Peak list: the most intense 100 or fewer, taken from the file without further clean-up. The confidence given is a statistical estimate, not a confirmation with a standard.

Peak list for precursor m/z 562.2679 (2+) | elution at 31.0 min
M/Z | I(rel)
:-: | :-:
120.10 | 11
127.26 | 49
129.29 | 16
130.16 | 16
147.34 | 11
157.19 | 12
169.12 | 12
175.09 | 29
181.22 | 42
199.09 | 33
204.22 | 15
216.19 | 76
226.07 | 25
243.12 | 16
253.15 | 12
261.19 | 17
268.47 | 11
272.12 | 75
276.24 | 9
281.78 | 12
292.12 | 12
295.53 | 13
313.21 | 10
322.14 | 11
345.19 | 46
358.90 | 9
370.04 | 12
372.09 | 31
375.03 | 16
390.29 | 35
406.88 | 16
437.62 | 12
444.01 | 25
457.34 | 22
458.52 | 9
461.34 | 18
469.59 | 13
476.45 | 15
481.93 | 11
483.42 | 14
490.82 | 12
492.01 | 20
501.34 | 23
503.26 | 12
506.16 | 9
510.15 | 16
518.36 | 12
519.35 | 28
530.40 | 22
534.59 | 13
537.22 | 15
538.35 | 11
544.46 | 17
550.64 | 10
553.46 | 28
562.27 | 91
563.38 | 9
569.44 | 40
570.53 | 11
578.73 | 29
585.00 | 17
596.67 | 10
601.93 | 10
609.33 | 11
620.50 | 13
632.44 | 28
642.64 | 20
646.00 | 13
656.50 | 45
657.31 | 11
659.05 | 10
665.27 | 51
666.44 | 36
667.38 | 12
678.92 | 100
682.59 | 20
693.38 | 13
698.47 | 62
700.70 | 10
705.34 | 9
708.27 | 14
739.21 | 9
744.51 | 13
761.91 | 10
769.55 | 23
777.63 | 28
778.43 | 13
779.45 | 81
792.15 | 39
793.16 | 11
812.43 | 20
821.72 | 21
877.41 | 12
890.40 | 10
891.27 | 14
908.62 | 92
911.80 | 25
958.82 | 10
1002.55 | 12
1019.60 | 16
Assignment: SQEFLEEGGK (very strong, 99%)
Mods: none
Share of listed intensity explained: 23%
Bond coverage: 8 of 9
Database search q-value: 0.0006
Protein match: Phosphomethylpyrimidine synthase (thiC, A0AAX3WLL3)
Residues: 614-623
Species: Methylorubrum extorquens
Neutral mass: 1122.521 Da
Order not shown by the fragments: S1-Q2
Peak labels: 120.10 immonium F; 147.34 y1; 199.09 b2-NH3; 204.22 y2; 216.19 b2; 261.19 y3; 345.19 b3; 390.29 y4; 501.34 y5-H2O; 519.35 y5; 553.46 p-H2O 2+; 632.44 y6; 779.45 y7; 908.62 y8

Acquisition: Sample organism: Methylorubrum extorquens PA1. Conditions of this sample: strain: PA1; material: bacterial cells. The protein sample was treated with trypsin for digestion. MS/MS on Orbitrap Fusion, fragmentation by HCD. Fragment masses are of low resolution, good to about 0.5 m/z.